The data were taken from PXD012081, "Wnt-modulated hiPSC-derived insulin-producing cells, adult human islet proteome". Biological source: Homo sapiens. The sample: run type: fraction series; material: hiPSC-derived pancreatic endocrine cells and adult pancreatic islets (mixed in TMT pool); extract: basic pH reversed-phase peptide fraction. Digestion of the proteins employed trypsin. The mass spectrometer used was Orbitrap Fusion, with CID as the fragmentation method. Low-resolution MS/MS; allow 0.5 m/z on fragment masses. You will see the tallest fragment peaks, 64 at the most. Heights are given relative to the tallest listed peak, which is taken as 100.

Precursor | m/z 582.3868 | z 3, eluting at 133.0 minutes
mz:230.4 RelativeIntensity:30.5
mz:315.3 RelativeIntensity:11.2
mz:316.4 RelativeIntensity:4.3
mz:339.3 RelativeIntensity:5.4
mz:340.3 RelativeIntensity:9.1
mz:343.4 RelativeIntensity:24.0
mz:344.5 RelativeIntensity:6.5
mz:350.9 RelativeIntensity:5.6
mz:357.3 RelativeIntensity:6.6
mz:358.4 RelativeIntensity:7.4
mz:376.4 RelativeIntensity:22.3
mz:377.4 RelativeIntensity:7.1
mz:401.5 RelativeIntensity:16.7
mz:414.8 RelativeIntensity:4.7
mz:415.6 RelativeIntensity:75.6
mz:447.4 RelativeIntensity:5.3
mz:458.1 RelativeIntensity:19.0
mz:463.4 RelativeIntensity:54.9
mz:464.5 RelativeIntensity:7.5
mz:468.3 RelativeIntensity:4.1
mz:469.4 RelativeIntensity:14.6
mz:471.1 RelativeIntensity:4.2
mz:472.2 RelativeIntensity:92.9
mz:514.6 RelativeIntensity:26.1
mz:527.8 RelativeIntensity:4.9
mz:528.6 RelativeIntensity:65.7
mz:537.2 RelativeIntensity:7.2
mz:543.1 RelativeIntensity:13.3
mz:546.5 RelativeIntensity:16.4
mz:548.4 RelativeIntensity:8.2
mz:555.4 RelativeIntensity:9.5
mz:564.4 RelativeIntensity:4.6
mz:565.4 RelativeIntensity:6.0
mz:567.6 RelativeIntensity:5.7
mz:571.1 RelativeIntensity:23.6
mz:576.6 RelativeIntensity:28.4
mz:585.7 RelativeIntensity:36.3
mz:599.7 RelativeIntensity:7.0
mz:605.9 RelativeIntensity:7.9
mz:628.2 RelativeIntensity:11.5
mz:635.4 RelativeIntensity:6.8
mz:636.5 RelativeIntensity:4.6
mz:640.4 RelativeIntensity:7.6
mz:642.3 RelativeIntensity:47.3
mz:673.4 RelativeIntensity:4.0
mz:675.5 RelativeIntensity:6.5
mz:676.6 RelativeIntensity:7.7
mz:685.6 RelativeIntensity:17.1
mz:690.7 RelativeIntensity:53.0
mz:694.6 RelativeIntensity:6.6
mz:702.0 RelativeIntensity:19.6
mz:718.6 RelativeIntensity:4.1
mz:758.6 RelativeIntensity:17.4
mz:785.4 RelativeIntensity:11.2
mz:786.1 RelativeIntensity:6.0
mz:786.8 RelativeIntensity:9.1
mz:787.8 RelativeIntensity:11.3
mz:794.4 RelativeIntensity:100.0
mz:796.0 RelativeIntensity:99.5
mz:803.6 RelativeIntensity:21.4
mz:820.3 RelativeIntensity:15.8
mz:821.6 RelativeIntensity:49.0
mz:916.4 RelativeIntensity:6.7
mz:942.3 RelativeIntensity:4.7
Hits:
  [+229.1629]-LK[+229.1629]ELINISK[+229.1629] (firm)
Mods: a TMT 6/10/11-plex tag on the N-terminus, a TMT 6/10/11-plex tag on K2 and a TMT 6/10/11-plex tag on K9; Share of listed intensity explained: 47%; Protein match: DNA-directed RNA polymerase II subunit RPB1 (POLR2A, P24928); Residues whose order the peaks leave open: none
Assigned peaks: b4²⁺ (472.2); b3²⁺ (415.6); b5²⁺ (528.6); y2 (463.4); y4 (690.7); b7²⁺ (642.3); b6²⁺ (585.7); y7-H2O²⁺ (514.6); b1 (343.4); y1 (376.4); y5 (803.6); y8²⁺ (702.0); b8²⁺ (685.6); a1 (315.3); y2 13C (464.5); y1-H2O (358.4); y1 13C (377.4); b2²⁺ (350.9)